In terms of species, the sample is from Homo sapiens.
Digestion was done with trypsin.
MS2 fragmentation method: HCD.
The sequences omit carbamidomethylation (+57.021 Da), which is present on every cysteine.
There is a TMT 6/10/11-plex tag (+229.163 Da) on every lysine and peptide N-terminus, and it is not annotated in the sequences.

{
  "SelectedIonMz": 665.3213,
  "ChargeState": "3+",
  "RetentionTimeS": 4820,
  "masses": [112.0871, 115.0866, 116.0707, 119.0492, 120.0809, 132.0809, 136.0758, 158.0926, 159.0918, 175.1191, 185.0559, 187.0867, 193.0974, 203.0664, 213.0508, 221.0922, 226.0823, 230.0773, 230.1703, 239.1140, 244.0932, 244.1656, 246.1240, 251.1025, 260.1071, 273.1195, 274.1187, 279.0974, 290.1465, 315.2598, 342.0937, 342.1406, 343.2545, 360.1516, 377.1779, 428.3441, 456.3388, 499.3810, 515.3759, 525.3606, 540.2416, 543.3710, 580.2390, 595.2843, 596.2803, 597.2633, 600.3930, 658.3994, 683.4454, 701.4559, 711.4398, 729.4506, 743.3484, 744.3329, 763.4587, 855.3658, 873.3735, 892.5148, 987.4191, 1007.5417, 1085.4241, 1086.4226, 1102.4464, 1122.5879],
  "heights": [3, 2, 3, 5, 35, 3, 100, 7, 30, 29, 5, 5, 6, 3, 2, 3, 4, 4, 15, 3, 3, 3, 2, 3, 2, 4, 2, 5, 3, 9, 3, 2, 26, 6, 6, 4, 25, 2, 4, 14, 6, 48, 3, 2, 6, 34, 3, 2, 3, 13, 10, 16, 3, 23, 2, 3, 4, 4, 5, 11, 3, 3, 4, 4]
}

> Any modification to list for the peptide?
Yes (deamidation on N13).

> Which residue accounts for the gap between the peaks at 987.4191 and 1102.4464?
The residue matching the gap of 115.0273 is aspartate (D), residue mass 115.0269.

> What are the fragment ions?
y1 at 175.1191 | y2 at 290.1465 | y3 at 377.1779 | y4 at 540.2416 | y5 at 597.2633 | y6 at 744.3329 | y7 at 873.3735 | y8 at 987.4191 | y9 at 1102.4464 | b1 at 343.2545 | b2 at 456.3388 | b3 at 543.3710 | b4 at 729.4506 | b5 at 892.5148 | b6 at 1007.5417 | y1-NH3 at 158.0926 | y2-NH3 at 273.1195 | y3-NH3 at 360.1516 | y5-NH3 at 580.2390 | y7-H2O at 855.3658 | y9-NH3 at 1085.4241 | b3-H2O at 525.3606 | b4-H2O at 711.4398 | a1 at 315.2598 | a2 at 428.3441 | a3 at 515.3759 | a4 at 701.4559 | int SN(deam)-H2O at 185.0559 | int GY-CO at 193.0974 | int SN(deam) at 203.0664 | int GY at 221.0922 | int NE-H2O at 226.0823 | int DN at 230.0773 | int NE at 244.0932 | int SW-CO at 246.1240 | int YS at 251.1025 | int SW at 274.1187 | int YD at 279.0974 | imm(R-NH3) at 112.0871 | imm(F) at 120.0809 | imm(Y) at 136.0758 | imm(W) at 159.0918 | cleaved tag at 230.1703 | y9-NH3+i at 1086.4226

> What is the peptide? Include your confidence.
LISWYDNEFGYSN(deam)R
Confidence in the match: confident
Next best: none found

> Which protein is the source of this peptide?
Glyceraldehyde-3-phosphate dehydrogenase (GAPDH, P04406), residues 310 to 323.

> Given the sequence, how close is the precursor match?
Theory gives m/z 665.3213; the error is then 0.0 ppm.

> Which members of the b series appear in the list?
b1, b2, b3, b4, b5 and b6.

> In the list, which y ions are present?
y1, y2, y3, y4, y5, y6, y7, y8 and y9.